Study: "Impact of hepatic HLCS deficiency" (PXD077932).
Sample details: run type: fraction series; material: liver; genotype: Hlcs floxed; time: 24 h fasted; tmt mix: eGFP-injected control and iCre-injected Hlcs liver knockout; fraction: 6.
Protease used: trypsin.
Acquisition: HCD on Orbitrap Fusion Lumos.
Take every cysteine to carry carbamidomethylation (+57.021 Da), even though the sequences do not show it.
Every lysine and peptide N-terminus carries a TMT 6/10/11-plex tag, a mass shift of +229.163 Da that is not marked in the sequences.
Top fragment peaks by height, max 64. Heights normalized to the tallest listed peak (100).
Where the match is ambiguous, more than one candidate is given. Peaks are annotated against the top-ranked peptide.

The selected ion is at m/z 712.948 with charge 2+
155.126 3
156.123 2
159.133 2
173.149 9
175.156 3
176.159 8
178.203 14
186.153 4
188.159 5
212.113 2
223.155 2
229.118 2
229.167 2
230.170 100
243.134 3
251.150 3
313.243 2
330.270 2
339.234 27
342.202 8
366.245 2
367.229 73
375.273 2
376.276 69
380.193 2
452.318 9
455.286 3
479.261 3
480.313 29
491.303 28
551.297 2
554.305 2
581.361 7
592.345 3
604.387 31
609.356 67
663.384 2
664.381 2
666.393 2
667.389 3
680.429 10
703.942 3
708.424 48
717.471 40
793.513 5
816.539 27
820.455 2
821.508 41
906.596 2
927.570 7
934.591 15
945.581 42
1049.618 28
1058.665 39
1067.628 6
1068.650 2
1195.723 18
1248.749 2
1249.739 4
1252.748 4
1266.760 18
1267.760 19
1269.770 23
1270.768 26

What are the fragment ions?
y1+ = 376.276 | y2+ = 491.303 | y3+ = 604.387 | y4+ = 717.471 | y5+ = 816.539 | y6+ = 945.581 | y7+ = 1058.665 | b1+ = 367.229 | b2+ = 480.313 | b3+ = 609.356 | b4+ = 708.424 | b5+ = 821.508 | b6+ = 934.591 | b7+ = 1049.618 | y6-H2O+ = 927.570 | a1+ = 339.234 | a2+ = 452.318 | a3+ = 581.361 | a4+ = 680.429 | a5+ = 793.513 | a6+ = 906.596 | precursor-H2O++ = 703.942 | EV internal = 229.118 | IE internal = 243.134 | IEV internal = 342.202 | IEVL internal = 455.286 | tag ion = 230.170

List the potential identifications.
HIEVLIDK (0.99)

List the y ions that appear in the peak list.
y1, y2, y3, y4, y5, y6 and y7.